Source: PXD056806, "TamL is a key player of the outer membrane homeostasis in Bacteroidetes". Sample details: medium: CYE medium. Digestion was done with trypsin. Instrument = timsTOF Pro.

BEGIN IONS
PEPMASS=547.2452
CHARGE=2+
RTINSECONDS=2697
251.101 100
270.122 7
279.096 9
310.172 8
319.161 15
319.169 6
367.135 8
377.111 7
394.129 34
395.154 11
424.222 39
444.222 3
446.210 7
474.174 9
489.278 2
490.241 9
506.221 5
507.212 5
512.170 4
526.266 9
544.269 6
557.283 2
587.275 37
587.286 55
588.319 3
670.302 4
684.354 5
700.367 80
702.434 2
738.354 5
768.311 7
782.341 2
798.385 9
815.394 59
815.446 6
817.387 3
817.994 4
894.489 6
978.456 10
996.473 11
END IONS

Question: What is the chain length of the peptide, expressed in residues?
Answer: Residue count: 9.

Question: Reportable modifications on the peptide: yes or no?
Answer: Yes. To be listed: deamidation on N1.

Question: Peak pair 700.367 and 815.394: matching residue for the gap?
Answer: The residue matching the gap of 115.027 is aspartate (D), residue mass 115.027.

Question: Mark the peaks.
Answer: 310.172: y2 | 424.222: y4 | 587.286: y5 | 700.367: y6 | 815.394: y7 | 978.456: y8 | 279.096: b2 | 394.129: b3 | 507.212: b4 | 251.101: a2

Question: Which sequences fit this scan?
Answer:
1. N(+0.98)YDLYGGYK (confidence 99%)

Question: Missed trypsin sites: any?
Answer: No missed sites.